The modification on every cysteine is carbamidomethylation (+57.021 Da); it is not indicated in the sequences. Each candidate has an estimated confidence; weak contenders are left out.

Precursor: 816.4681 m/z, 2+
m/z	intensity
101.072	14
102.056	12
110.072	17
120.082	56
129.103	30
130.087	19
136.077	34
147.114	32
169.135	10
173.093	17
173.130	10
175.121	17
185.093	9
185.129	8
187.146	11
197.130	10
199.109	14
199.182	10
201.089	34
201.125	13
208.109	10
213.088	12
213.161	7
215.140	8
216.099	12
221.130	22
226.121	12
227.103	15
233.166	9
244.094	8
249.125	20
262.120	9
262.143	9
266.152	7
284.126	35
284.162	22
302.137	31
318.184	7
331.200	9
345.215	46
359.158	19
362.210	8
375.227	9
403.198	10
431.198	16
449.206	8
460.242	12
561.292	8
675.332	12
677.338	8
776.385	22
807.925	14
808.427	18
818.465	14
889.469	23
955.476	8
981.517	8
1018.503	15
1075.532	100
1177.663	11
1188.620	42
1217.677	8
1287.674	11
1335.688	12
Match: LSTLNTTQTLALLDK
Reliability: 90%
Mods: none
Theoretical neutral mass: 1630.9142 Da
Bonds covered: 5 of 14
Protein match: Signal recognition particle subunit SRP72 (CAALFM_C602470WA, A0A1D8PPX2)
Order not shown by the fragments: L1-S2, T3-L4, N5-L12
Annotation: imm. Q 101.07 | y1-H2O 129.10 | y1-NH3 130.09 | y1 147.11 | a2 173.13 | b2 201.13 | y2 262.14 | b3-H2O 284.16 | y3 375.23 | y11 1217.68

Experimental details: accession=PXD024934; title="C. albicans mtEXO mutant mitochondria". The analysed material came from Candida albicans. Isolated mitochondria; filter-aided sample preparation with trypsin digestion on 30 kDa spin filters; LC-MS/MS on an LTQ Orbitrap Elite. The sample: material: isolated mitochondria; extract: FASP trypsin digest. The enzyme used for digestion was trypsin. Acquired on LTQ Orbitrap Elite with HCD.